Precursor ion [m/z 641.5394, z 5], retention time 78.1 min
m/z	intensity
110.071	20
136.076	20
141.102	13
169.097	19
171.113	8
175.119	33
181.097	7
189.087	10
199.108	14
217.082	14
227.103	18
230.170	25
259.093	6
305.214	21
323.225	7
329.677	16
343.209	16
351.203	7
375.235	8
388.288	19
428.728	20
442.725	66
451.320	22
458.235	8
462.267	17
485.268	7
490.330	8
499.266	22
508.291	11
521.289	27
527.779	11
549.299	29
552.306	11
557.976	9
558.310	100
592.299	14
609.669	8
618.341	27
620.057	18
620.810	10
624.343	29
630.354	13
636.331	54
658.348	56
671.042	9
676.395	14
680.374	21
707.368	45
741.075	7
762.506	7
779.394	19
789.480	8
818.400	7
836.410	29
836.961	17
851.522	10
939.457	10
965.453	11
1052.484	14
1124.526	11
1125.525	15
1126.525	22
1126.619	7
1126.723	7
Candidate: (+304.21)-TDHPEIGEGK(+304.21)PTPALSEEASSSSIR
Probability correct: 0.99
Modifications: a TMTpro tag on the N-terminus and a TMTpro tag on K10
Molecular formula: C124[13C]14H225N33[15N]4O49
Calculated monoisotopic mass: 3202.6603 Da
Explained intensity: 69%
Bonds covered: 19 of 24
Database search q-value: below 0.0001
From protein: MICOS complex subunit MIC60 (IMMT, Q16891)
Organism: Homo sapiens
Peak annotations: b10^3+ (558.310) | b5^2+ (442.725) | b3 (658.348) | y6 (636.331) | y7 (707.368) | y1 (175.119) | y5 (549.299) | y8 (836.410) | b12^3+ (624.343) | b2 (521.289) | b6^2+ (499.266) | cleaved tag (305.214) | b14^3+ (680.374) | imm. H (110.071) | PA internal (169.097) | PE internal (227.103) | y4 (462.267) | b10^2+ (836.961) | b3^2+ (329.677) | GEGK(+304.21) internal (676.395) | PT internal (199.108) | y10 (1052.484) | SE internal (217.082) | b8^2+ (592.299) | a3 (630.354) | PA-28 internal (141.102) | y9 (965.453) | b7^2+ (527.779) | b9^2+ (620.810) | SE-28 internal (189.087) | y3 (375.235) | IG internal (171.113) | GK(+304.21) internal (490.330) | y8-18 (818.400) | PT-18 internal (181.097) | EE internal (259.093)

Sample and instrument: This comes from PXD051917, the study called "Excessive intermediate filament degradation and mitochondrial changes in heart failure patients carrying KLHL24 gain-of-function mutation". Sample origin: Homo sapiens. Protease used: trypsin. Setup: Orbitrap Exploris 480, HCD.